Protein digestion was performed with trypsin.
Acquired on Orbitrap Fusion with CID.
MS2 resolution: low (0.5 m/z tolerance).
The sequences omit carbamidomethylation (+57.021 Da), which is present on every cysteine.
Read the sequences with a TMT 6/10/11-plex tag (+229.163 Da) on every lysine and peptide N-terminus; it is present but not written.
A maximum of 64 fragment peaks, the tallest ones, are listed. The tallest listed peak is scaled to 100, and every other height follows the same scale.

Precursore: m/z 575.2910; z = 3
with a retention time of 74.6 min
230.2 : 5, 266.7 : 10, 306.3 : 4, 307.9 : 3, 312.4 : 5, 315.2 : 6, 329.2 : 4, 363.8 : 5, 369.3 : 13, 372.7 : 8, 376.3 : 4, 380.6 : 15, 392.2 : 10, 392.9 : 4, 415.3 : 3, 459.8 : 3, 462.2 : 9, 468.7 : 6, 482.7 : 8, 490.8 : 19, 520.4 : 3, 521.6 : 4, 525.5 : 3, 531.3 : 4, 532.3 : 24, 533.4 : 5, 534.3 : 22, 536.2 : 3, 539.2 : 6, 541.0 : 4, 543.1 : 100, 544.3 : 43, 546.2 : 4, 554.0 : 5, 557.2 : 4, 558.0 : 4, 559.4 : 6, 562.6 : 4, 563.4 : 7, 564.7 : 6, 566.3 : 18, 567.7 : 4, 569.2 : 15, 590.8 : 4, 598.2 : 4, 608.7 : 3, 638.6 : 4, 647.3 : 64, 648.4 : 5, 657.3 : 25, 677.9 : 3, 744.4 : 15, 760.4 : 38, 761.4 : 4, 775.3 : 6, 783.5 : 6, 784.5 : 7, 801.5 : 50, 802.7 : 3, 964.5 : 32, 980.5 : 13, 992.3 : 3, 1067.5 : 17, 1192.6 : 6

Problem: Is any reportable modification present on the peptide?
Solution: Nope.

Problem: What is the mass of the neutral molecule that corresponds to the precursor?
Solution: Subtract 1.00728 from the m/z and multiply the result by 3: 1722.851 Da.

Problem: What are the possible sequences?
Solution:
* GQEISGYIDYGHR 99%

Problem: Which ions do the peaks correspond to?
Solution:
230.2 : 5 ?, 266.7 : 10 y4++, 306.3 : 4 ?, 307.9 : 3 ?, 312.4 : 5 ?, 315.2 : 6 ?, 329.2 : 4 ?, 363.8 : 5 ?, 369.3 : 13 y3, 372.7 : 8 ?, 376.3 : 4 ?, 380.6 : 15 y6++, 392.2 : 10 b6-H2O++, 392.9 : 4 ?, 415.3 : 3 b2, 459.8 : 3 ?, 462.2 : 9 y7++, 468.7 : 6 ?, 482.7 : 8 ?, 490.8 : 19 y8++, 520.4 : 3 ?, 521.6 : 4 ?, 525.5 : 3 ?, 531.3 : 4 ?, 532.3 : 24 y4, 533.4 : 5 y4 isotope, 534.3 : 22 y9++, 536.2 : 3 ?, 539.2 : 6 ?, 541.0 : 4 ?, 543.1 : 100 ?, 544.3 : 43 ?, 546.2 : 4 ?, 554.0 : 5 ?, 557.2 : 4 ?, 558.0 : 4 ?, 559.4 : 6 ?, 562.6 : 4 ?, 563.4 : 7 ?, 564.7 : 6 ?, 566.3 : 18 ?, 567.7 : 4 ?, 569.2 : 15 prec-H2O+++, 590.8 : 4 y10++, 598.2 : 4 ?, 608.7 : 3 ?, 638.6 : 4 ?, 647.3 : 64 y5, 648.4 : 5 y5 isotope, 657.3 : 25 b4, 677.9 : 3 ?, 744.4 : 15 b5, 760.4 : 38 y6, 761.4 : 4 y6 isotope, 775.3 : 6 ?, 783.5 : 6 ?, 784.5 : 7 ?, 801.5 : 50 b6, 802.7 : 3 ?, 964.5 : 32 b7, 980.5 : 13 y8, 992.3 : 3 ?, 1067.5 : 17 y9, 1192.6 : 6 b9

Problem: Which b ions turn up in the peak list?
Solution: b2, b4, b5, b6, b7 and b9.

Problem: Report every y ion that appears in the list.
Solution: y3, y4, y5, y6, y7, y8, y9 and y10.

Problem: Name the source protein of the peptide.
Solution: Cilia- and flagella-associated protein 299 (PAPYR_331, A0ABQ8UVF4), residues 131 to 143.